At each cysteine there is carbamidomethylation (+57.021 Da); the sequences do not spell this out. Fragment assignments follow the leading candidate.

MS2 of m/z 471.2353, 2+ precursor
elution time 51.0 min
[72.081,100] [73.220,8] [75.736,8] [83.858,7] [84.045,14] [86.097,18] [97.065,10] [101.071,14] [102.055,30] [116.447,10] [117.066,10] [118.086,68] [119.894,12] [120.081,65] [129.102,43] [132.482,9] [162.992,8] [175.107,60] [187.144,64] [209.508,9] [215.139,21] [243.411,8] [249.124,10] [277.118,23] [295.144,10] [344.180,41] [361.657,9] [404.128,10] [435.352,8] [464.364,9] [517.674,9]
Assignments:
m/z 118.086: y1
m/z 175.107: y2
m/z 215.139: b2
m/z 344.180: b3
m/z 187.144: a2
m/z 249.124: internal-EF-CO
m/z 277.118: internal-EF
m/z 295.144: internal-FF
m/z 72.081: V immonium
m/z 84.045: E-H2O immonium
m/z 86.097: L/I immonium
m/z 102.055: E immonium
m/z 120.081: F immonium
Sequence: TIEFFEGV
Posterior probability: 95%
PTMs: none | Molecular formula: C45H64N8O14 | Calculated monoisotopic mass: 940.4542 Da | Precursor error: +2.0 ppm | Matched intensity: 72% | Bond coverage: 4 of 7 | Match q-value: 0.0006 | Observed mass: 940.456 Da

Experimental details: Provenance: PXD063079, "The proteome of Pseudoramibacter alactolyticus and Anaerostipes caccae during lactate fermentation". The study's record names Anaerostipes caccae and Pseudoramibacter alactolyticus. Recorded for this sample: material: cells; time: mid-exponential phase. Cleaved with trypsin. The measurements used Q Exactive as the mass spectrometer and HCD for fragmentation.